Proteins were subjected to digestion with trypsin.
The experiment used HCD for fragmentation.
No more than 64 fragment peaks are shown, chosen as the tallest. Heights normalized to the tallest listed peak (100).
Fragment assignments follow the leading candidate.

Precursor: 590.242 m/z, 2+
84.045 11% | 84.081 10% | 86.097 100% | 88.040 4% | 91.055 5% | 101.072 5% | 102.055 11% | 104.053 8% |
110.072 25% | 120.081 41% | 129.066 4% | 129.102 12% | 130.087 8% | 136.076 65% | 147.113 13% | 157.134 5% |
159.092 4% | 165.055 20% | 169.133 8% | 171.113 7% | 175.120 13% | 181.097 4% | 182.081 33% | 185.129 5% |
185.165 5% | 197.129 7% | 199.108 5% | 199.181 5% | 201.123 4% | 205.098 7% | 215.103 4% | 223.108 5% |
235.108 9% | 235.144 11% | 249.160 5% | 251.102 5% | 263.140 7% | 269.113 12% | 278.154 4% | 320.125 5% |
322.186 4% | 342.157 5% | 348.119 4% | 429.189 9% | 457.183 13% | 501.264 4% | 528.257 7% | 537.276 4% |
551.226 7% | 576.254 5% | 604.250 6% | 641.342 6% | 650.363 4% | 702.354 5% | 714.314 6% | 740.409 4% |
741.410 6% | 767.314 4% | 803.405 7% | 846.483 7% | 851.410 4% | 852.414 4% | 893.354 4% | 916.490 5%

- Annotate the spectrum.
  y1 +Y 182.081
y2 +S 269.113
b3 +DFG 320.125
b4 +H 457.183
b5 +F 604.250
b6 +Y 767.314
y2-H2O 251.102
b8-H2O 893.354
a1 88.040
a2 235.108
a4 429.189
a5 576.254
internal FGH 342.157
imm H 110.072
imm F 120.081
imm Y 136.076

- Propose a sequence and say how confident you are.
  DFGHFYGSSY - 0.99